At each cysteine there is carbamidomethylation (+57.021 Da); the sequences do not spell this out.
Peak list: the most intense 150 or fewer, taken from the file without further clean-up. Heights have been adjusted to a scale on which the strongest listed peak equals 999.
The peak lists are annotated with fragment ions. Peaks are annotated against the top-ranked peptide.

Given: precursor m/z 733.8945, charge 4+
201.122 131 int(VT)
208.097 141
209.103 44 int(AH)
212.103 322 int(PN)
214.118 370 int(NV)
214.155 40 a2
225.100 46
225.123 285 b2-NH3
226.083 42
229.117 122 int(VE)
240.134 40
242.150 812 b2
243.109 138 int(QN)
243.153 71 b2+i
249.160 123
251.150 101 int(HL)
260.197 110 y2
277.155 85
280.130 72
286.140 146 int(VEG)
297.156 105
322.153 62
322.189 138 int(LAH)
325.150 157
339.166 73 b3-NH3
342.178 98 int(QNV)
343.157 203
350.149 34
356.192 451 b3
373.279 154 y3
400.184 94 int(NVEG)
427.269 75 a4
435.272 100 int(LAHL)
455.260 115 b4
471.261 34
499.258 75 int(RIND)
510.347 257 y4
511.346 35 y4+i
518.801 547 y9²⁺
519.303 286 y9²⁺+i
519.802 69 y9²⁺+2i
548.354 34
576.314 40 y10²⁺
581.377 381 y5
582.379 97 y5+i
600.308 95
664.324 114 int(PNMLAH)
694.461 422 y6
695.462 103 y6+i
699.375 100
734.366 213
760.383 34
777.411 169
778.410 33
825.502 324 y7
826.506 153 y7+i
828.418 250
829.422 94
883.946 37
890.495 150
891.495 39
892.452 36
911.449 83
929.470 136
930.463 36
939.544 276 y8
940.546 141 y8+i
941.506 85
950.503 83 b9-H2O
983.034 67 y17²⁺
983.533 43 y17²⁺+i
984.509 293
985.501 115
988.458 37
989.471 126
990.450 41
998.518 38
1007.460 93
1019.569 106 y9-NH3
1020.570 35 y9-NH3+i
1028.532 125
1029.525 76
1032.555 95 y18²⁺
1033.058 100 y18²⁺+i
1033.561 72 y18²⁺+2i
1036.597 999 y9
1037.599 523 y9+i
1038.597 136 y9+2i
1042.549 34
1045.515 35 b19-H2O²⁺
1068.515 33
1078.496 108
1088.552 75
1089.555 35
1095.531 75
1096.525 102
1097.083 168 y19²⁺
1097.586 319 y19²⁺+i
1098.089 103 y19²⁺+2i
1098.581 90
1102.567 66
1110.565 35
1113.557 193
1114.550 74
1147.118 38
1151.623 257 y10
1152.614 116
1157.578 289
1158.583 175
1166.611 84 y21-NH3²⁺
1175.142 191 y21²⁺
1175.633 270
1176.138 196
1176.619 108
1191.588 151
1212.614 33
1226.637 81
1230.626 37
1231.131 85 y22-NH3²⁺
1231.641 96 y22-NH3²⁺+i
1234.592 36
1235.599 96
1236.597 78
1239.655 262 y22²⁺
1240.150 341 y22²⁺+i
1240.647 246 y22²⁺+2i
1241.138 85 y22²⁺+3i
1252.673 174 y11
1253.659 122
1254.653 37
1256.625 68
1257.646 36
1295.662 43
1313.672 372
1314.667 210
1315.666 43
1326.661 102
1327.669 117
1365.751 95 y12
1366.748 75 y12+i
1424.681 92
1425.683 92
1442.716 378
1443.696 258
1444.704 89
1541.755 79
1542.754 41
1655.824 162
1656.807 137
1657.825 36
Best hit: IQNVEGVEVTRINDLTDPNMLAHLLK
How sure: very high
PTMs: none; Calculated monoisotopic mass: 2931.5488 Da; Precursor mass error: +0.0 ppm; Intensity explained: 58%; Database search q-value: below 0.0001; From protein: Glyceraldehyde-3-phosphate dehydrogenase (gapC, Q8DVV3); Species: Streptococcus mutans; Order taken from the database: I1-Q2, G6-V7, T10-D14, L25-K26

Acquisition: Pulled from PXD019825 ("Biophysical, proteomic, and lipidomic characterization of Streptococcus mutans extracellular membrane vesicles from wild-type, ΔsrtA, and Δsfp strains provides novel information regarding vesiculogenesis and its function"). Biological source: Streptococcus mutans serotype C. Recorded for this sample: material: cytoplasmic membrane; medium: Terleckyj defined medium; genotype: sfp deletion. Proteolytic enzyme: trypsin. Mass spectrometer used: Q Exactive HF.